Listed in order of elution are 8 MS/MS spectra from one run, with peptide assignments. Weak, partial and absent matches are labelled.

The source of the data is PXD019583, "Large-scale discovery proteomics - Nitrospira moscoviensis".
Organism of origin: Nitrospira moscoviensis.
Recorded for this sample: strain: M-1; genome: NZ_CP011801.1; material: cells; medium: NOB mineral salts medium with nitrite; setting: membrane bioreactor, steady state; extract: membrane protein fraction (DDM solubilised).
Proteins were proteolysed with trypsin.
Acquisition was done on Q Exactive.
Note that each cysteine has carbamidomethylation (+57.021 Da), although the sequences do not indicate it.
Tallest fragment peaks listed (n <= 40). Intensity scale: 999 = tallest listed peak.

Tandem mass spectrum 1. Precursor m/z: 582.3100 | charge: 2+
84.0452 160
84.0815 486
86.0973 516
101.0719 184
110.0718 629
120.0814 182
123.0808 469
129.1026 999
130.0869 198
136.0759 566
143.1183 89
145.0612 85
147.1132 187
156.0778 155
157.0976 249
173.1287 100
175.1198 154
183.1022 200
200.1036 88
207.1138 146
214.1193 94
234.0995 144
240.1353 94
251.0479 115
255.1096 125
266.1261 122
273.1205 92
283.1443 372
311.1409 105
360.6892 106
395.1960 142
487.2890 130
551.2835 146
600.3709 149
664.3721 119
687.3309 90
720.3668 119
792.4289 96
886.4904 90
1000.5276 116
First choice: VGGSAQIK(fo)TM(ox)K (90%)
Calculated monoisotopic mass: 1162.6016 Da | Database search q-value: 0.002 | Protein: ATP synthase subunit alpha (atpA, A0A0K2G725) | Position in protein: 366-376 | Species: Nitrospira moscoviensis
Ion assignments:
147.1132,y1
395.1960,y3
551.2835,y4
664.3721,y5
792.4289,y6
157.0976,b2
214.1193,b3
130.0869,y1-NH3
487.2890,y4-CH4SO
600.3709,y5-CH4SO
283.1443,b4-H2O
129.1026,a2
273.1205,internal GGSA
84.0452,imm Q-NH3
84.0815,imm K-NH3
86.0973,imm L/I
101.0719,imm Q

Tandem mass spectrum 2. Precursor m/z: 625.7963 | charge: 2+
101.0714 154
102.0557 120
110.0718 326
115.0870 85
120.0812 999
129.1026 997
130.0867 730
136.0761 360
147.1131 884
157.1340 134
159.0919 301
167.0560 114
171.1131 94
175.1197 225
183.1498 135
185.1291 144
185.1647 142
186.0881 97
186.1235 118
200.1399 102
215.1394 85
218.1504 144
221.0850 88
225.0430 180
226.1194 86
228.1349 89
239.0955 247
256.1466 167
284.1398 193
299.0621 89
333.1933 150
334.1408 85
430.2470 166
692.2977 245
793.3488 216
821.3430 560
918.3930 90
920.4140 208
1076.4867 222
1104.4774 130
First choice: (fo)-TGFSRDEPWK (40%)
Ion assignments:
147.1131,y1
333.1933,y2
430.2470,y3
334.1408,b3
692.2977,b6
821.3430,b7
918.3930,b8
1104.4774,b9
129.1026,y1-H2O
130.0867,y1-NH3
102.0557,a1
793.3488,a7
1076.4867,a9
256.1466,internal PW-CO
284.1398,internal PW
120.0812,imm F
159.0919,imm W

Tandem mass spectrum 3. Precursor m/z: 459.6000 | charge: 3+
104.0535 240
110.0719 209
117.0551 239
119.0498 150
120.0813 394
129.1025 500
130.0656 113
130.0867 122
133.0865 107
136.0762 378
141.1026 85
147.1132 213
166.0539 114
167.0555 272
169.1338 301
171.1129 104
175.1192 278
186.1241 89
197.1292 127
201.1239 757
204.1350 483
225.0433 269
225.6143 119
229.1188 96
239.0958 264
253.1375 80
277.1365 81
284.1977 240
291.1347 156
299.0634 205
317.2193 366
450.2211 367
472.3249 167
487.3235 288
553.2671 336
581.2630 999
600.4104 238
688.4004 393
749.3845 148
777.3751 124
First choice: (fo)-HRAGMPVLGILGK (75%)
Ion assignments:
147.1132,y1
204.1350,y2
317.2193,y3
487.3235,y5
600.4104,y6
450.2211,b4
225.6143,b4(2+)
581.2630,b5
291.1347,b5(2+)
129.1025,y1-H2O
130.0867,y1-NH3
186.1241,y2-H2O
553.2671,a5
284.1977,internal LGI
104.0535,imm M
110.0719,imm H

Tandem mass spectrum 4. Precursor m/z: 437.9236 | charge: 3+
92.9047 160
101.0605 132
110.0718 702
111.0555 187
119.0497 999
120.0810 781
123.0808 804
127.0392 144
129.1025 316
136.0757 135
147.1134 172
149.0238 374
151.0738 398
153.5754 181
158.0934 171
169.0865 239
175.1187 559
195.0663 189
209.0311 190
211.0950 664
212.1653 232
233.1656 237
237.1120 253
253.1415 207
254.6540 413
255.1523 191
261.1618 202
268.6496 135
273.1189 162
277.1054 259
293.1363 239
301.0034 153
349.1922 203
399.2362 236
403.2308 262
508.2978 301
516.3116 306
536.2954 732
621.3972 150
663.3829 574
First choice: (fo)-RLTHLFLLDR (60%) or RLT(fo)HLFLLDR (10%)
The peaks do not settle the modification site.
Ion assignments (best match):
175.1187,y1
403.2308,y3
516.3116,y4
663.3829,y5
399.2362,b3
536.2954,b4
268.6496,b4(2+)
158.0934,y1-NH3
273.1189,y2-NH3
508.2978,a4
110.0718,imm H
120.0810,imm F

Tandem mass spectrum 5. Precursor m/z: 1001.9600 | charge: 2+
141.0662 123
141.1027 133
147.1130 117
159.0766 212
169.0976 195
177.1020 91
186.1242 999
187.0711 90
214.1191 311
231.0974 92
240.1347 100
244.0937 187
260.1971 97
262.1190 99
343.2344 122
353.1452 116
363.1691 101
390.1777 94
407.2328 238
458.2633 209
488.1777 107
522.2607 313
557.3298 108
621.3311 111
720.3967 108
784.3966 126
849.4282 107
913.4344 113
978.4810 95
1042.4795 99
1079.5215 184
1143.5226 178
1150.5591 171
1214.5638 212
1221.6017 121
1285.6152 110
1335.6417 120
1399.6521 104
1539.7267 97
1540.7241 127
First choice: NVN(deam)AGFNAATEEYVDM(ox)IK (85%) or N(deam)VNAGFNAATEEYVDM(ox)IK (5%)
The peaks do not settle the modification site.
Calculated monoisotopic mass: 2001.8990 Da | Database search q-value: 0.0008 | Protein: Chaperonin GroEL (groEL, A0A0K2G9S5) | Position in protein: 472-489 | Species: Nitrospira moscoviensis
Ion assignments (best match):
147.1130,y1
260.1971,y2
407.2328,y3
522.2607,y4
621.3311,y5
784.3966,y6
913.4344,y7
1042.4795,y8
1143.5226,y9
1214.5638,y10
1399.6521,y12
214.1191,b2
343.2344,y3-CH4SO
458.2633,y4-CH4SO
557.3298,y5-CH4SO
720.3967,y6-CH4SO
978.4810,y8-CH4SO
1079.5215,y9-CH4SO
1150.5591,y10-CH4SO
1221.6017,y11-CH4SO
1335.6417,y12-CH4SO
1539.7267,y14-CH4SO
186.1242,a2
159.0766,internal N(deam)A-CO
187.0711,internal N(deam)A
231.0974,internal TE
244.0937,internal N(deam)AG
262.1190,internal FN
390.1777,internal AGFN
1540.7241,y14-CH4SO iso1

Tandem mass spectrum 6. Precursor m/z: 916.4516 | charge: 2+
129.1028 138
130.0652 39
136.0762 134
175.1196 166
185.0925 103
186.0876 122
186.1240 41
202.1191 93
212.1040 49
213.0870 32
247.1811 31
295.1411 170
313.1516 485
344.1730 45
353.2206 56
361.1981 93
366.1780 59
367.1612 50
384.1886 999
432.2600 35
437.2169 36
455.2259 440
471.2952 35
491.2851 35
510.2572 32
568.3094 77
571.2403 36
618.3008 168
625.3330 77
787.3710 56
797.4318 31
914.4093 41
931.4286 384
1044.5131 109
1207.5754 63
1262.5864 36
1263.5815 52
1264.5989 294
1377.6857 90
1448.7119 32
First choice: (fo)-VGQAAIGYIPTDQEWR (90%)
Calculated monoisotopic mass: 1830.8901 Da | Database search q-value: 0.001
Ion assignments:
175.1196,y1
361.1981,y2
618.3008,y4
931.4286,y7
1044.5131,y8
1207.5754,y9
1264.5989,y10
1377.6857,y11
1448.7119,y12
185.0925,b2
313.1516,b3
384.1886,b4
455.2259,b5
568.3094,b6
625.3330,b7
344.1730,y2-NH3
914.4093,y7-NH3
295.1411,b3-H2O
366.1780,b4-H2O
367.1612,b4-NH3
437.2169,b5-H2O
186.0876,internal GQ
571.2403,internal PTDQE
136.0762,imm Y

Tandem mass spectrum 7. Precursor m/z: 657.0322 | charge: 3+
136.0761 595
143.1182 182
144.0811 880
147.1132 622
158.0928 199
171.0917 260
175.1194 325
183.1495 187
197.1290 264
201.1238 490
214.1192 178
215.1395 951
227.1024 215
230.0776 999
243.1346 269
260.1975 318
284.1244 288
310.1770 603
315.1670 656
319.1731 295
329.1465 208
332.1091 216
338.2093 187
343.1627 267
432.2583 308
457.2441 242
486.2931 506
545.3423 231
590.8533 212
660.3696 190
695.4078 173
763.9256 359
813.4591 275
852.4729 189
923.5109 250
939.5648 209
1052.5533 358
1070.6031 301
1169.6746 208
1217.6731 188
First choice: GGDIVGVVSVRDLLMFYK with an M+1 precursor (90%)
Calculated monoisotopic mass: 1967.0550 Da | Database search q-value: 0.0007 | Protein: CBS domain-containing protein (NITMOv2_1735, A0A0K2GB32) | Position in protein: 107-124 | Species: Nitrospira moscoviensis
Ion assignments:
147.1132,y1
310.1770,y2
457.2441,y3
763.9256,y13(2+)
813.4591,y14(2+)
230.0776,b3
343.1627,b4
315.1670,a4
136.0761,imm Y

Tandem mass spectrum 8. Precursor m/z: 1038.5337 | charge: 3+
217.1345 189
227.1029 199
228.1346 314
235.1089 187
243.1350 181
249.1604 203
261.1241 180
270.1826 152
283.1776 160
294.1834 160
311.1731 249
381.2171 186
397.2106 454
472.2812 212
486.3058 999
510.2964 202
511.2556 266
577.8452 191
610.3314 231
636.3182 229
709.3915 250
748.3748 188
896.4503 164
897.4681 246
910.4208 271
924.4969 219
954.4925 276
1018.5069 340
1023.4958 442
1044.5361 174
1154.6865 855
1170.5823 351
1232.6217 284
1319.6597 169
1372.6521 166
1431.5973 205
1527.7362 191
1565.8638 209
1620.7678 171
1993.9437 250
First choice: ARGEFYWLFSDDDELLPGGVEAVVSLVK with an M+2 precursor (60%)
Ion assignments:
1154.6865,y12
577.8452,y12(2+)
910.4208,b7
1023.4958,b8
1170.5823,b9
1372.6521,b11
270.1826,internal AVV
311.1731,internal PGGV
511.2556,internal PGGVEA